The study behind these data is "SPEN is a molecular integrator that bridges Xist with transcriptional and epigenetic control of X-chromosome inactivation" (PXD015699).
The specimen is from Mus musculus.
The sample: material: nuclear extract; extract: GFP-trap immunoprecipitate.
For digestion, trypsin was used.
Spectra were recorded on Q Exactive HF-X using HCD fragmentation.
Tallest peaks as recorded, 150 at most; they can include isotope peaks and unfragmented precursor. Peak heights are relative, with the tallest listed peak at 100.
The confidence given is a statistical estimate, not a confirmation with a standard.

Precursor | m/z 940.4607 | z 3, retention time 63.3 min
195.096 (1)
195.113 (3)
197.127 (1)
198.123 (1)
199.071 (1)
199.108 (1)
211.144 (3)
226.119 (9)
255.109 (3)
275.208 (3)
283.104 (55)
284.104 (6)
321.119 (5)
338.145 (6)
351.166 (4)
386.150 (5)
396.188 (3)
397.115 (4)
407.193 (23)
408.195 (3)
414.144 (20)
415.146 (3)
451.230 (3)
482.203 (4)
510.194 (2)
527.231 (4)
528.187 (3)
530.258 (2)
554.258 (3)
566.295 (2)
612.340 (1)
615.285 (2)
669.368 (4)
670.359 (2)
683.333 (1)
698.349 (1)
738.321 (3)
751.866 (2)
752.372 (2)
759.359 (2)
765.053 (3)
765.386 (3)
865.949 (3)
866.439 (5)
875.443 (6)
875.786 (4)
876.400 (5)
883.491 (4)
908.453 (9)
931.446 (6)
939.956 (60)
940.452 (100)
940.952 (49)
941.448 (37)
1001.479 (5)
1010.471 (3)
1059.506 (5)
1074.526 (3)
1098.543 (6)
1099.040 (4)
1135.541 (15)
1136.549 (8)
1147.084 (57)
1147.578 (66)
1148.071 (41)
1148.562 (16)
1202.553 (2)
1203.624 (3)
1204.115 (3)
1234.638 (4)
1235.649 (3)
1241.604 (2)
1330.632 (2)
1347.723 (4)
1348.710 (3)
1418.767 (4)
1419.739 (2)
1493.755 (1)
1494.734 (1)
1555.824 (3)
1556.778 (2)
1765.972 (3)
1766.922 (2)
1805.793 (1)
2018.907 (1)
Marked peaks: y2 +KK (275.208) | y11 (1234.638) | y12 +L (1347.723) | y13 +A (1418.767) | y14 +H (1555.824) | y16 +PL (1765.972) | y16 2+ (883.491) | y20 2+ (1098.543) | y21 2+ +P (1147.084) | y22 2+ +L (1203.624) | b3 +D(-18.01)GQ (283.104) | b4 +M (414.144) | b5 +L (527.231) | b4-NH3 (397.115) | b5-NH3 (510.194) | a3 (255.109) | a4 (386.150) | internal LP (211.144) | b3 isotope (284.104) | b4 isotope (415.146) | y20 2+ isotope (1099.040) | y21 2+ isotope (1147.578) | y21 2+ 2nd isotope (1148.071) | y21 2+ 3rd isotope (1148.562) | y11 isotope (1235.649)
Best match: D(-18.01)GQMLPGEDEPLHALVTANTMENVKK 40%
Neutral mass: 2818.360 Da